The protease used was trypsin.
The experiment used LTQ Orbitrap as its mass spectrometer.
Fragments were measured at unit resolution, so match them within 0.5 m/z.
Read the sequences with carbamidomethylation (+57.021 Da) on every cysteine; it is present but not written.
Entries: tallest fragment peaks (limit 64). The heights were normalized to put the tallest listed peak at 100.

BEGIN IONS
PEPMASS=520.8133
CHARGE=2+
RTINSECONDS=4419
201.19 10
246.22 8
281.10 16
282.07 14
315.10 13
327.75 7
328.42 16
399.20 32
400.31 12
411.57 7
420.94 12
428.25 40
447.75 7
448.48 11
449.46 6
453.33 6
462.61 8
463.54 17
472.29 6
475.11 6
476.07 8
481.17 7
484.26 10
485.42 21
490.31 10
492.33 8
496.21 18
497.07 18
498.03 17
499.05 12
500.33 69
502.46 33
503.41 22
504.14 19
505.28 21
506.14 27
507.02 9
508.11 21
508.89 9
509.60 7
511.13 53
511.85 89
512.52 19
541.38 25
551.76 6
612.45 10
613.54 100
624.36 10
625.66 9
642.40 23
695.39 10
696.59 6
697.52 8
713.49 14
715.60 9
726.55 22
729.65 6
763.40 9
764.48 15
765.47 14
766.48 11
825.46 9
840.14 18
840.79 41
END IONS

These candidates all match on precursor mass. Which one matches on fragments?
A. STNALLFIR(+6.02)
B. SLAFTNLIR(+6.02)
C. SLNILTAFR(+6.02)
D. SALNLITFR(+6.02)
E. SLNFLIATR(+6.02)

Result: C, SLNILTAFR(+6.02). For the b and y ions, the match counts are 0 for A, 3 for B, 13 for C, 4 for D and 7 for E.

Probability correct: 99%
Identified fragments:
201.19,b2
315.10,b3
328.42,y2
399.20,y3
400.31,y3 13C
420.94,y7^2
428.25,b4
500.33,y4
511.85,precursor-18^2
541.38,b5
613.54,y5
624.36,b6-18
642.40,b6
695.39,b7-18
713.49,b7
726.55,y6
840.79,y7